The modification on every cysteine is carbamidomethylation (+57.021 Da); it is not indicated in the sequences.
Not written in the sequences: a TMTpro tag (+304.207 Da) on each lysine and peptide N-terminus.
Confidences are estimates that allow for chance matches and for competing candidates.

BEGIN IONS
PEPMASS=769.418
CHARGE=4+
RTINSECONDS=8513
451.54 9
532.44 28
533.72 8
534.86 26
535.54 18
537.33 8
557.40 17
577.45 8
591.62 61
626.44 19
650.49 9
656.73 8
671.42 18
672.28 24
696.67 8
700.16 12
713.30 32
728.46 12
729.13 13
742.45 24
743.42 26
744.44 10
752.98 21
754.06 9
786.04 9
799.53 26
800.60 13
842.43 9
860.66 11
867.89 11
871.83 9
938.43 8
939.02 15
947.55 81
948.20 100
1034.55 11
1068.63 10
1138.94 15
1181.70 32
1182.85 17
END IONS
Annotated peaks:
y5+ 557.40
y6+ 672.28
y7+ 743.42
y10+ 1034.55
y13++ 671.42
y14++ 700.16
y15++ 728.46
y16++ 786.04
y17++ 842.43
y19++ 947.55
y23++ 1138.94
b2+ 532.44
b4+ 742.45
b5+ 799.53
b8+ 1068.63
b9+ 1181.70
b9++ 591.62
b11++ 696.67
b15++ 867.89
y19-H2O++ 938.43
y7+ isotope 744.44
b5+ isotope 800.60
b9+ isotope 1182.85
Assignment: QVPLGPDGLPLLDGGPPLGSFADGPLDR (99%)
PTMs: only the fixed ones
Share of listed intensity explained: 60%
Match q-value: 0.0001
Species: Mus musculus
Order taken from the database: Q1-V2, P3-L4, P6-G8, P10-L11, P16-L18, G19-F21, G24-R28

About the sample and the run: This sample is of Mus musculus origin. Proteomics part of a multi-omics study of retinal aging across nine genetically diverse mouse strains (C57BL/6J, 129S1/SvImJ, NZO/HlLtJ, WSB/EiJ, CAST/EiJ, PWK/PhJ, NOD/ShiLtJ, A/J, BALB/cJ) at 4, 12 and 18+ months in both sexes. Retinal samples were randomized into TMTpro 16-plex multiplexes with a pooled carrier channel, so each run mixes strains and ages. The sample was digested using trypsin. Fragment spectra were generated by CID and measured on Orbitrap Eclipse. Fragment masses are of low resolution, good to about 0.5 m/z.